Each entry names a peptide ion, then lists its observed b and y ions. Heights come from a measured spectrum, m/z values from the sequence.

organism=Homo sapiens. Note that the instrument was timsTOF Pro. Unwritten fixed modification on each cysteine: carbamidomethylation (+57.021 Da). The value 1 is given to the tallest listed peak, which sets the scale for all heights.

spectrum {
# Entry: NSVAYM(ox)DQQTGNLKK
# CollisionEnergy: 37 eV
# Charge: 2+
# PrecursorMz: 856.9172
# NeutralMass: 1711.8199
#m/z abundance assignment
301.151 1.00 b3
660.404 0.68 y6
788.462 0.23 y7
797.313 0.58 b7
916.521 0.46 y8
1412.684 0.54 y12
}

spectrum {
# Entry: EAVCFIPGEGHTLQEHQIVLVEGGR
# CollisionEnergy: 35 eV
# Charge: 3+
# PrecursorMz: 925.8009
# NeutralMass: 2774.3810
#m/z abundance assignment
517.273 0.33 y5
607.254 0.49 b5
630.357 0.42 y6
720.339 1.00 b6
842.509 0.17 y8
886.974 0.46 y16++
903.417 0.08 b16++
951.495 0.70 y17++
980.006 0.37 y18++
1028.532 0.76 y19++
1107.627 0.77 y10
1238.624 0.70 y22++
}

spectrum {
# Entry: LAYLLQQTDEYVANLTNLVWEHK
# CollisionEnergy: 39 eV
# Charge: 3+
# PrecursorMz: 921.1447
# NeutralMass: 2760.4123
#m/z abundance assignment
284.172 0.77 y2
348.192 0.49 b3
461.276 0.89 b4
570.314 0.46 y9++
574.360 0.49 b5
599.294 0.71 y4
627.336 0.82 y10++
698.362 0.59 y5
702.419 0.65 b6
793.920 0.31 y13++
811.446 0.18 y6
915.955 1.00 y15++
925.489 0.46 y7
1026.537 0.56 y8
1030.508 0.55 y17++
1046.552 0.61 b9
1094.537 0.90 y18++
1151.079 0.57 y19++
1324.701 0.13 y11
1508.763 0.06 b13
}

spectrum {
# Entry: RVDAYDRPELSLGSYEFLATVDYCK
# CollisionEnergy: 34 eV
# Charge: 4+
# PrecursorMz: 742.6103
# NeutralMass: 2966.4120
#m/z abundance assignment
307.143 0.62 y2
371.204 0.18 b3
393.179 0.26 y6++
442.241 0.33 b4
470.207 0.23 y3
485.239 0.43 y8++
551.767 0.56 b9++
558.773 0.40 y9++
585.234 0.41 y4
605.304 0.38 b5
608.309 0.33 b10++
651.826 0.25 b11++
684.302 0.22 y5
708.367 0.35 b12++
720.331 0.28 b6
736.878 0.48 b13++
780.394 0.33 b14++
785.350 0.40 y6
833.395 0.23 y14++
856.387 1.00 y7
861.926 0.41 b15++
926.447 0.51 b16++
969.471 0.11 y8
999.981 0.58 b17++
1116.539 0.09 y9
}

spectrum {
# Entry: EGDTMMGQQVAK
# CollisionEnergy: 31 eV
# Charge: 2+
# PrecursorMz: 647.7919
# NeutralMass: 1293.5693
#m/z abundance assignment
302.098 0.68 b3
317.218 0.38 y3
445.277 0.81 y4
534.186 0.62 b5
573.336 0.59 y5
630.357 0.61 y6
665.227 0.69 b6
761.397 1.00 y7
850.307 0.54 b8
892.438 0.64 y8
993.486 0.51 y9
1077.434 0.69 b10
1108.513 0.60 y10
1165.534 0.19 y11
}

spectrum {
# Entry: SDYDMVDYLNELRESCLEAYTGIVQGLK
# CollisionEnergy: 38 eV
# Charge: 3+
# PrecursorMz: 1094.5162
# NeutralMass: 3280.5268
#m/z abundance assignment
260.197 0.72 y2
445.277 0.68 y4
481.157 0.90 b4
544.345 0.83 y5
612.197 1.00 b5
657.429 0.89 y6
711.265 0.67 b6
714.451 0.43 y7
726.382 0.17 y13++
815.499 0.80 y8
826.292 0.69 b7
872.380 0.68 b14++
912.470 0.75 y16++
969.012 0.72 y17++
978.562 0.63 y9
989.356 0.50 b8
1049.599 0.92 y10
1052.453 0.97 b17++
1090.554 0.97 y19++
1102.440 0.19 b9
1116.975 0.72 b18++
1147.096 0.77 y20++
1152.493 0.52 b19++
1178.642 0.32 y11
1234.025 0.56 b20++
1286.142 0.57 y22++
1291.726 0.74 y12
1313.060 0.51 b22++
}

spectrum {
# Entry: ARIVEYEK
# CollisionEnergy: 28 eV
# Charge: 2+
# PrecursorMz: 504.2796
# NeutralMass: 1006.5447
#m/z abundance assignment
276.155 0.68 y2
341.230 0.52 b3
439.219 0.41 y3
440.298 0.61 b4
568.261 0.68 y4
569.341 0.55 b5
667.330 0.51 y5
732.404 1.00 b6
780.414 0.64 y6
861.446 0.93 b7
}

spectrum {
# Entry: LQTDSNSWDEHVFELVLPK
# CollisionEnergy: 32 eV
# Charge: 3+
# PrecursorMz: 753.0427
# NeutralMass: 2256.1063
#m/z abundance assignment
242.150 1.00 b2
343.198 0.84 b3
357.250 1.00 y3
569.402 0.76 y5
746.332 0.35 b7
756.398 0.66 y12++
799.914 0.64 y13++
844.863 0.49 b14++
856.936 0.57 y14++
944.582 0.41 y8
957.965 0.45 y16++
1008.489 0.60 y17++
1047.438 0.93 b9
}

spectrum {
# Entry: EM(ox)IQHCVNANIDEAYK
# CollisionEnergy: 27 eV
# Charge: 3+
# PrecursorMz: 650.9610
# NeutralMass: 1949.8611
#m/z abundance assignment
514.718 1.00 b8++
625.283 0.76 y5
717.328 0.53 y12++
738.367 0.53 y6
781.357 0.24 y13++
815.317 0.31 b6
852.410 0.32 y7
923.447 0.30 y8
1037.490 0.24 y9
}

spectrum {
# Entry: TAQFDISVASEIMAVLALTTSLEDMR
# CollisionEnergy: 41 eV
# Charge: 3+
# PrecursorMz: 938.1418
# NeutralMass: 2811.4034
#m/z abundance assignment
301.151 0.47 b3
306.159 0.48 y2
448.219 0.45 b4
550.229 0.29 y4
563.246 0.13 b5
663.313 0.31 y5
676.330 0.38 b6
750.345 0.47 y6
851.393 1.00 y7
952.440 0.71 y8
1065.525 0.27 y9
1136.562 0.20 y10
1249.646 0.29 y11
}

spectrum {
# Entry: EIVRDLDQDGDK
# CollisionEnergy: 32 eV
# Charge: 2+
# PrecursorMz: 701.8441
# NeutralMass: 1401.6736
#m/z abundance assignment
319.161 1.00 y3
434.188 0.77 y4
562.247 0.37 y5
613.330 0.61 b5
677.274 0.32 y6
790.358 0.23 y7
841.441 0.40 b7
905.385 0.47 y8
969.500 0.15 b8
1084.527 0.37 b9
1256.575 0.31 b11
}

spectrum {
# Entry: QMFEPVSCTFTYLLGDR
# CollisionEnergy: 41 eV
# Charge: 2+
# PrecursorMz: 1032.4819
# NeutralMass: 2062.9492
#m/z abundance assignment
347.167 1.00 y3
407.175 0.52 b3
460.251 0.80 y4
536.217 0.65 b4
573.336 0.41 y5
633.270 0.75 b5
736.399 0.69 y6
837.446 0.95 y7
984.515 0.17 y8
1332.625 0.64 y11
}